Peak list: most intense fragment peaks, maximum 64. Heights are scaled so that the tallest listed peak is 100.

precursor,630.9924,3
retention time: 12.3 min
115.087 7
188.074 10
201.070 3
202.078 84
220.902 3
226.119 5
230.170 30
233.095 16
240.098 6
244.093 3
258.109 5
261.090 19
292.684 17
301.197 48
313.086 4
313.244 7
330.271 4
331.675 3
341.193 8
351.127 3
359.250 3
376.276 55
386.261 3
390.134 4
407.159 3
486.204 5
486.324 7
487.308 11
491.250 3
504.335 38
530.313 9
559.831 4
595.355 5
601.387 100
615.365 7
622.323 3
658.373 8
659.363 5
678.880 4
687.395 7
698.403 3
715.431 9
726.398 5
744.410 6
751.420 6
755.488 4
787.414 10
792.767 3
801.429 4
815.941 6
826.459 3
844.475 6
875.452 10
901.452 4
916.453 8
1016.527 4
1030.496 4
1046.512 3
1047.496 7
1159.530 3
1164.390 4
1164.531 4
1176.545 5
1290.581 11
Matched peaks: y1 +K(+229.16) at 376.276, y2 +Q at 504.335, y3 +P at 601.387, y3++ at 301.197, y4 +N at 715.431, y5 +E at 844.475, y7 +GD at 1016.527, y8++ +K(+229.16) at 687.395, y9++ +Q at 751.420, y10++ +E at 815.941, b2 +ME at 261.090, b3 +E at 390.134, b5 +QK(+229.16) at 875.452, b7 +GD at 1047.496, b8 +E at 1176.545, b9 +N at 1290.581, y1-NH3 at 359.250, y2-H2O at 486.324, y2-NH3 at 487.308, y3-NH3++ at 292.684, y4-NH3 at 698.403, y5-H2O at 826.459, y8-NH3++ at 678.880, a2 at 233.095, int(PQ) at 226.119, int(EQ-H2O) at 240.098, int(EN) at 244.093, int(EQ) at 258.109, int(K(+229.16)GD) at 530.313, int(EQK(+229.16)) at 615.365, int(QK(+229.16)GD) at 658.373, int(EEQK(+229.16)) at 744.410, intact tag at 230.170
Assignment: MEEQK(+229.16)GDENPQK(+229.16) (confident, 99%)
Precursor mass error: -0.3 ppm
Matched intensity: 68%
Bonds covered: 9 of 11
Stretches of unproven order: M1-E2, G6-D7

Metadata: The sample derives from Chryseobacterium sp. P567. Protein cleavage by trypsin. Measured on Orbitrap Exploris 480 (HCD).